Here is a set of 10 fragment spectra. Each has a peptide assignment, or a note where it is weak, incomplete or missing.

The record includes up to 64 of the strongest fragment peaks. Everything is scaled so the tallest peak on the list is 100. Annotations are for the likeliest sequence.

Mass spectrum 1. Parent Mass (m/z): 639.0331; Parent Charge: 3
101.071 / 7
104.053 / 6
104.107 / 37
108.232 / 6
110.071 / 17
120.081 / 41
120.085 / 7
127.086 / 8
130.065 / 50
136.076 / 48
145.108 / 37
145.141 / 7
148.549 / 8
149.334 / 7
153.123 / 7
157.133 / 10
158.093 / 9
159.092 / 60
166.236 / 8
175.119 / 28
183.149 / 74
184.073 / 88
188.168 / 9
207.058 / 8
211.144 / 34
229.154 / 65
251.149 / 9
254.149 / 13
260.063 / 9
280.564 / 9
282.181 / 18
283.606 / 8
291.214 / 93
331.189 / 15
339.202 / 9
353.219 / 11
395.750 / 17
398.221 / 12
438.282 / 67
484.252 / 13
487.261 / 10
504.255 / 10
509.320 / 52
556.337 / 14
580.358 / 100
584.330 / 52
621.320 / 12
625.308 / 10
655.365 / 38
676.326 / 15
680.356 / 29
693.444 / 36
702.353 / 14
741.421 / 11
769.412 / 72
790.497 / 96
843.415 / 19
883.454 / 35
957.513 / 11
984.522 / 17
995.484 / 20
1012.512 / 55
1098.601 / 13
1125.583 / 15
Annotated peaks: y1 +K(+144.10) at 291.214, y2 +F at 438.282, y3 +A at 509.320, y4 +A at 580.358, y5 +L at 693.444, y6 +P at 790.497, y6^2 at 395.750, b1 +(+144.10)-W at 331.189, b4 +GPV at 584.330, b5 +A at 655.365, b6 +N at 769.412, b8 +WG at 1012.512, b9 +L at 1125.583, b8-17 at 995.484, a4 at 556.337, a6 at 741.421, a8 at 984.522, internal LP-28 at 183.149, internal LP at 211.144, internal GPV at 254.149, internal PLA at 282.181, internal PLAA at 353.219, internal PVANWG at 625.308, Imm-F at 120.081, Imm-W at 159.092, intact tag at 145.108
Top hit: (+144.10)-WGPVANWGLPLAAFK(+144.10) - 99%

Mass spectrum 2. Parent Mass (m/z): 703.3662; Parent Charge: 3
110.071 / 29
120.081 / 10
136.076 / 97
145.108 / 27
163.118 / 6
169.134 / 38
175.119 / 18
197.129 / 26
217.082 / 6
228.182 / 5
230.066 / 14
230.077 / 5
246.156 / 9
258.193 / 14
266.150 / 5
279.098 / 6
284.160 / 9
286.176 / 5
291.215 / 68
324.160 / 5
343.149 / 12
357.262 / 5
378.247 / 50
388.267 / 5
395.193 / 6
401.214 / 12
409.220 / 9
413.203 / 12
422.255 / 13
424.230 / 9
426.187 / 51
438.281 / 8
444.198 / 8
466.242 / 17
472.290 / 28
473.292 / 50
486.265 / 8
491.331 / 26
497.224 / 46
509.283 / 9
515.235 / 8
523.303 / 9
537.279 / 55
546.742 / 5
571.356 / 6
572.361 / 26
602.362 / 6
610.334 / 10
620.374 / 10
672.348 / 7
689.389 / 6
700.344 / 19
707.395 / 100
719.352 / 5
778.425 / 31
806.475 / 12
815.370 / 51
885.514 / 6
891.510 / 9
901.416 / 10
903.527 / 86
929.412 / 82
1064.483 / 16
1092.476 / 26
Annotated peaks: y1 +K(+144.10) at 291.215, y2 +S at 378.247, y3 +L at 491.331, y4 +E at 620.374, y6 +VS at 806.475, y7 +P at 903.527, b1 +(+144.10)-T at 246.156, b2 +Y at 409.220, b3 +G at 466.242, b4 +A at 537.279, b5 +Y at 700.344, b6 +D at 815.370, b7 +N at 929.412, b8 +Y at 1092.476, y4-18 at 602.362, y5-18 at 689.389, y7-18 at 885.514, a4 at 509.283, a5 at 672.348, a7 at 901.416, a8 at 1064.483, internal PV-28 at 169.134, internal PV at 197.129, internal SE at 217.082, internal DN at 230.077, internal PVS-18 at 266.150, internal YD at 279.098, internal PVS at 284.160, internal PVSE at 413.203, Imm-Y at 136.076, intact tag at 145.108
Top hit: (+144.10)-TYGAYDNYIPVSELSK(+144.10) - 99%

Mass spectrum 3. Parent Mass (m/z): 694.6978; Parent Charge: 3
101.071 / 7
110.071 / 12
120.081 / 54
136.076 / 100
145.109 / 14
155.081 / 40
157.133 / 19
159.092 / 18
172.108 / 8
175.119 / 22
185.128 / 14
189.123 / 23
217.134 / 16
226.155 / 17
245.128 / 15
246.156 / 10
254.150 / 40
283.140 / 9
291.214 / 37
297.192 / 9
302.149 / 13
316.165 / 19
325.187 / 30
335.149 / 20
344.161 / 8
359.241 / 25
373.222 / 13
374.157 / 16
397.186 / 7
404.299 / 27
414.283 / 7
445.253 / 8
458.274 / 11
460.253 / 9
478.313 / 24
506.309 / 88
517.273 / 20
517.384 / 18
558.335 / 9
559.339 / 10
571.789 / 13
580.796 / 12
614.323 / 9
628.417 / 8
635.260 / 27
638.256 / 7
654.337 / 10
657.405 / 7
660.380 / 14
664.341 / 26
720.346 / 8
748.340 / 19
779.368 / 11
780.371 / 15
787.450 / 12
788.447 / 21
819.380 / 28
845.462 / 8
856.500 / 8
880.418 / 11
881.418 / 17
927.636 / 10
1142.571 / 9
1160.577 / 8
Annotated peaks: y2 +LG at 189.123, b1 +(+144.10)-T at 246.156, b2 +L at 359.241, b3 +F at 506.309, b5 +PG at 660.380, b6 +Q at 788.447, b7 +G at 845.462, b10 +NNS at 1160.577, b10-18 at 1142.571, a3 at 478.313, internal PGV at 254.150, internal PGQ at 283.140, internal FPG at 302.149, internal PGVA at 325.187, Imm-Q at 101.071, Imm-F at 120.081, Imm-Y at 136.076, intact tag at 145.109
Top hit: (+144.10)-TLFPGQGNNSYVFPGVALG - 90%

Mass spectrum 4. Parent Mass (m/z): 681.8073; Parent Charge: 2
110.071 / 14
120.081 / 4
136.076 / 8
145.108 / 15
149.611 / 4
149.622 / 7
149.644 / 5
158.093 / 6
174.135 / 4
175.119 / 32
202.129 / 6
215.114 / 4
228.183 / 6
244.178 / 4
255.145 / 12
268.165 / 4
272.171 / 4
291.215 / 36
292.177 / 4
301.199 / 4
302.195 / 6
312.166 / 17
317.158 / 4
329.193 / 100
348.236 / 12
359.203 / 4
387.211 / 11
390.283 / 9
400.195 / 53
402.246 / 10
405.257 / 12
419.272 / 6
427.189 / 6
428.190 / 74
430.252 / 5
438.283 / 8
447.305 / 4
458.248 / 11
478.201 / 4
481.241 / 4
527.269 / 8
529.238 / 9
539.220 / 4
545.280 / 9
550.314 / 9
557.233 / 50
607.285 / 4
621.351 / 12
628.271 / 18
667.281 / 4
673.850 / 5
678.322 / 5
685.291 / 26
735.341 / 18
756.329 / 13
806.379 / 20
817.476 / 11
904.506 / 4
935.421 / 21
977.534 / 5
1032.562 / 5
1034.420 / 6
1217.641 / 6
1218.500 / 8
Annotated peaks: y1 +R at 175.119, y2 +P at 272.171, y3 +G at 329.193, y5 +YD at 607.285, y6 +A at 678.322, y7 +G at 735.341, y8 +A at 806.379, y9 +E at 935.421, b2 +(+144.10)-DG at 317.158, b3 +E(-18.01) at 428.190, b4 +E at 557.233, b5 +A at 628.271, b6 +G at 685.291, b7 +A at 756.329, b9 +YD at 1034.420, y1-17 at 158.093, y2-17 at 255.145, y3-17 at 312.166, y4-17 at 427.189, b4-18 at 539.220, b6-18 at 667.281, a3 at 400.195, a4 at 529.238, Imm-Y at 136.076, intact tag at 145.108
Top hit: (+144.10)-DGE(-18.01)EAGAYDGPR - 80%; or (+144.10)-D(-18.01)GEEAGAYDGPR - 5%

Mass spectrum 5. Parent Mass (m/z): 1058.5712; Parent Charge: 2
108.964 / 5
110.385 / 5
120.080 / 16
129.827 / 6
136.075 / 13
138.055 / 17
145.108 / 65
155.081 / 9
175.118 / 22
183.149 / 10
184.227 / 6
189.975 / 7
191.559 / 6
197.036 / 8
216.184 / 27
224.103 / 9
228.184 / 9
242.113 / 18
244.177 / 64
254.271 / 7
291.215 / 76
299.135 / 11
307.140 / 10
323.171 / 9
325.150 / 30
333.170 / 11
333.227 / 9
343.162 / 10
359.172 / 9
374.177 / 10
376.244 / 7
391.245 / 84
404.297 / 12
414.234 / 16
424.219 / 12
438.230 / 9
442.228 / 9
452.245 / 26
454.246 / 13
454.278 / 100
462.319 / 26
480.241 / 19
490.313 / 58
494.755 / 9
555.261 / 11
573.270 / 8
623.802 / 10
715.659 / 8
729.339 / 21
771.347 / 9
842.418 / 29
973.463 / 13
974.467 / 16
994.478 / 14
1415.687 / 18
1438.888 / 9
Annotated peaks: y1 +K(+144.10) at 291.215, y2 +Y at 454.278, y4 +C(+57.02)D at 729.339, y5 +L at 842.418, y6 +M at 973.463, b1 +(+144.10)-V at 244.177, b2 +F at 391.245, b3 +V at 490.313, a1 at 216.184, a3 at 462.319, internal PG at 155.081, internal PGS-18 at 224.103, internal PGS at 242.113, internal PGST at 343.162, internal PGSTV at 442.228, internal PGSTVM at 573.270, Imm-F at 120.080, Imm-Y at 136.075, intact tag at 145.108, y6 M+1 at 974.467
Top hit: (+144.10)-VFVPLPGSTVMLC(+57.02)DYK(+144.10) with an M+2 precursor - 99%

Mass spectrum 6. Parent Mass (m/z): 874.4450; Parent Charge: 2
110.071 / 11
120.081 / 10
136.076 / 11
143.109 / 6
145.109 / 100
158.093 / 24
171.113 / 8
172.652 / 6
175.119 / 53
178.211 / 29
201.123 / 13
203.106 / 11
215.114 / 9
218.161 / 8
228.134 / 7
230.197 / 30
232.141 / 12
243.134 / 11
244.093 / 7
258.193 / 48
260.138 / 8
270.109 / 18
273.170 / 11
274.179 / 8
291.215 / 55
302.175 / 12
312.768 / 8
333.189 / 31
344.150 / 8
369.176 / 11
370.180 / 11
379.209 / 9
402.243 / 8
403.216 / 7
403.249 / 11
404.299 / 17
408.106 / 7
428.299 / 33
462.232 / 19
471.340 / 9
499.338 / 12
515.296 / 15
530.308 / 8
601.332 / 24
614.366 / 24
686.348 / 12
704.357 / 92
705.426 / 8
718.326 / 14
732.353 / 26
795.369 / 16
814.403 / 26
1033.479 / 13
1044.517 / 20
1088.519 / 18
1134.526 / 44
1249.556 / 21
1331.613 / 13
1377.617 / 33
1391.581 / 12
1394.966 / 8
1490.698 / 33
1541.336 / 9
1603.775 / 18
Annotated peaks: y1 +R at 175.119, y2 +G at 232.141, y3 +T at 333.189, y4 +E at 462.232, y6 +LE at 704.357, y9 +S(+27.99)VD at 1033.479, y10 +T at 1134.526, y11 +D at 1249.556, y13 +GA at 1377.617, y14 +L at 1490.698, b1 +(+144.10)-I at 258.193, b3 +LG at 428.299, b4 +A at 499.338, b5 +D at 614.366, y1-17 at 158.093, y2-17 at 215.114, y6-18 at 686.348, a1 at 230.197, a4 at 471.340, internal LG at 171.113, internal LE at 243.134, internal GAD at 244.093, intact tag at 145.109
Top hit: (+144.10)-ILGADTS(+27.99)VDLEETGR - 85%

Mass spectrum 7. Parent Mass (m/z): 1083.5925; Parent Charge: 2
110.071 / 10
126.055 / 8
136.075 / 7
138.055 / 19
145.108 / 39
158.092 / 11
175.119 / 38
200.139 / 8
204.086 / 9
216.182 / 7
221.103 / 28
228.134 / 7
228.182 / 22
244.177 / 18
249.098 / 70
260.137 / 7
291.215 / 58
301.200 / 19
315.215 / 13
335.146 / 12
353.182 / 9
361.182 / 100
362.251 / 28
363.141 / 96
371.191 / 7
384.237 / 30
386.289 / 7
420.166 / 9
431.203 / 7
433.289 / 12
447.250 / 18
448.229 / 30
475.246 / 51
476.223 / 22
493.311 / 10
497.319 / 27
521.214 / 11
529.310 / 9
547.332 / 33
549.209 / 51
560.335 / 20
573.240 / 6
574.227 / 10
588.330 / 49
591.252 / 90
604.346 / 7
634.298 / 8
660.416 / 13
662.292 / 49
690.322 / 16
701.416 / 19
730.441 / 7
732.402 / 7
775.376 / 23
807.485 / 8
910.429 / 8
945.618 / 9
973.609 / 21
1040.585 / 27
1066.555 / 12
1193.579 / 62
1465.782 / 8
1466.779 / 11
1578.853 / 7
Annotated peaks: y1 +R at 175.119, y3 +GE at 361.182, y8 at 910.429, y11 +PSV at 1193.579, y12 +K(+144.10) at 1465.782, y13 +I at 1578.853, b1 +(+144.10)-V at 244.177, b2 +A at 315.215, b3 +C(+57.02) at 475.246, b4 +L at 588.330, b5 +I at 701.416, b6 +K(+144.10) at 973.609, y1-17 at 158.092, a1 at 216.182, a3 at 447.250, a4 at 560.335, a6 at 945.618, internal PSVS at 371.191, intact tag at 145.108, y12 M+1 at 1466.779
Top hit: (+144.10)-VAC(+57.02)LIK(+144.10)PSVSISFN(+0.98)GER - 95%

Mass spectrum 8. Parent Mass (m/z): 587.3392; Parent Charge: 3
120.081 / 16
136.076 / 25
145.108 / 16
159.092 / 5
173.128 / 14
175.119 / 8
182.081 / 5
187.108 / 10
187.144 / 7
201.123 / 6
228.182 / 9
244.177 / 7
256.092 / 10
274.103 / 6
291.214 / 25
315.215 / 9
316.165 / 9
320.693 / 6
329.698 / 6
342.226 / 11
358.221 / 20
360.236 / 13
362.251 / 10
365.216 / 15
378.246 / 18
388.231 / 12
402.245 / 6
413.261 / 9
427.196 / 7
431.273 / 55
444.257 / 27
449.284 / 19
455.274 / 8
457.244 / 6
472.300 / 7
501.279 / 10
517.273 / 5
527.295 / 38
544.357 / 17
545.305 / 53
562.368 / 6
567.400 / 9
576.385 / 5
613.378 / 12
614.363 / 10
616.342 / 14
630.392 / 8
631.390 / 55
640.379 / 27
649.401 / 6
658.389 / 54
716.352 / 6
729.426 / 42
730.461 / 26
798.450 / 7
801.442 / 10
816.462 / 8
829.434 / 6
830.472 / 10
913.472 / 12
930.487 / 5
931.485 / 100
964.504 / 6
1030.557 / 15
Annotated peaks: y1 +K(+144.10) at 291.214, y2 +S(-18.01) at 360.236, y3 +A at 431.273, y4 +L at 544.357, y5 +S at 631.390, y6 +V at 730.461, b2 +(+144.10)-GL at 315.215, b3 +E at 444.257, b4 +T at 545.305, b5 +I at 658.389, b6 +A at 729.426, b7 +S at 816.462, b8 +D at 931.485, b9 +V at 1030.557, y2-18 at 342.226, y3-18 at 413.261, y5-18 at 613.378, y5-17 at 614.363, b4-18 at 527.295, b5-18 at 640.379, b7-18 at 798.450, b8-18 at 913.472, a5 at 630.392, internal SL-28 at 173.128, internal VS at 187.108, internal SL at 201.123, internal ASD-18 at 256.092, internal ASD at 274.103, intact tag at 145.108
Top hit: (+144.10)-GLETIASDVVSLAS(-18.01)K(+144.10) - 80%; or (+144.10)-GLETIASDVVS(-18.01)LASK(+144.10) - 10%

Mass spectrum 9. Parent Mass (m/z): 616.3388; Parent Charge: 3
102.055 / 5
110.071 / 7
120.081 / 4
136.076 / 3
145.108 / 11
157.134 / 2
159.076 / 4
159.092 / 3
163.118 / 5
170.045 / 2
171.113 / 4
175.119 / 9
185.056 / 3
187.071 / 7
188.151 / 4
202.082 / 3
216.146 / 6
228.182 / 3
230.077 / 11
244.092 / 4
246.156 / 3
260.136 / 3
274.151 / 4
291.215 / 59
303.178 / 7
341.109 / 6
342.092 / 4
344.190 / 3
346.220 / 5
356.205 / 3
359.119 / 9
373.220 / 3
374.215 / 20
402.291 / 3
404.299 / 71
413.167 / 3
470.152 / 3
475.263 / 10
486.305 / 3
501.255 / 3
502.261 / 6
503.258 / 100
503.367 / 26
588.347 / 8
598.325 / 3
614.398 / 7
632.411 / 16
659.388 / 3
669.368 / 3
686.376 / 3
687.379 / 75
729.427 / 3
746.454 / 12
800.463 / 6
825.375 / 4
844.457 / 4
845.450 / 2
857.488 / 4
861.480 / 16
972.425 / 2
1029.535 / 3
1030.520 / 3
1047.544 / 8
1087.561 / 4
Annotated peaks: y1 +K(+144.10) at 291.215, y2 +L at 404.299, y3 +V at 503.367, y4 +E at 632.411, y5 +N at 746.454, y6 +N(+0.98) at 861.480, y8 +GE at 1047.544, b1 +(+144.10)-A at 216.146, b2 +S at 303.178, b3 +A at 374.215, b4 +E at 503.258, b6 +LA at 687.379, b7 +L at 800.463, b8 +G at 857.488, y4-18 at 614.398, y5-17 at 729.427, y6-17 at 844.457, y8-18 at 1029.535, y8-17 at 1030.520, b3-18 at 356.205, b6-18 at 669.368, a1 at 188.151, a3 at 346.220, a4 at 475.263, a6 at 659.388, internal SA at 159.076, internal LG at 171.113, internal GE at 187.071, internal N(+0.98)N-28 at 202.082, internal N(+0.98)N at 230.077, internal NE at 244.092, internal EN(+0.98)N-18 at 341.109, internal EN(+0.98)N at 359.119, Imm-E at 102.055, intact tag at 145.108
Top hit: (+144.10)-ASAELALGEN(+0.98)NEVLK(+144.10) - 95%

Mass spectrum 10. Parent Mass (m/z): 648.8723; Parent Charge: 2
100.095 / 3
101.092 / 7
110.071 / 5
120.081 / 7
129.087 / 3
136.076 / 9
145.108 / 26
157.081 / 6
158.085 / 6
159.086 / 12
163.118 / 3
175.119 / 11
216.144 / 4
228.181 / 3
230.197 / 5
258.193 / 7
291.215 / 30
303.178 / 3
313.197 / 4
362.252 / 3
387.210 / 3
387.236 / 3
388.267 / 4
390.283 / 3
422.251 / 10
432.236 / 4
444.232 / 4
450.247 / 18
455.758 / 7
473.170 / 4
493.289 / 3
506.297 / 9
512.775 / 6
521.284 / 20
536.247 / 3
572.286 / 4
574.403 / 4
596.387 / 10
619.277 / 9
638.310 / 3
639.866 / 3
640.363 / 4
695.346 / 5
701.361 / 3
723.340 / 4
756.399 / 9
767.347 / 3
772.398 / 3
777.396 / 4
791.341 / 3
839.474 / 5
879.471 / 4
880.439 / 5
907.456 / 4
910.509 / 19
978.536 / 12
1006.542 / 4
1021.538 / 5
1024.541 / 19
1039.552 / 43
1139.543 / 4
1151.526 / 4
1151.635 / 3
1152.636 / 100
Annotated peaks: y1 +K(+144.10) at 291.215, y2 +V at 390.283, y4 +AL at 574.403, y6 +NE(+21.98) at 839.474, y7 +A at 910.509, y7^2 at 455.758, y8 +E at 1039.552, b1 +(+144.10)-I at 258.193, b2 +E at 387.236, b5 +ANE(+21.98) at 723.340, b7 +AL at 907.456, y8-18 at 1021.538, a1 at 230.197, a5 at 695.346, a7 at 879.471, prec-18^2 at 639.866, prec-17^2 at 640.363, intact tag at 145.108
Top hit: (+144.10)-IEANEALVK(+144.10), carrying a sodium ion in place of a proton (+21.982 Da) at an undetermined site - 90%

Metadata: The sample under study is from Mus musculus. Pooled sperm proteins reduced with DTT, alkylated with iodoacetamide, trypsin digested overnight, iTRAQ labelled; analysed on a Q Exactive. Protease for the digest: trypsin. Data were collected on Q Exactive.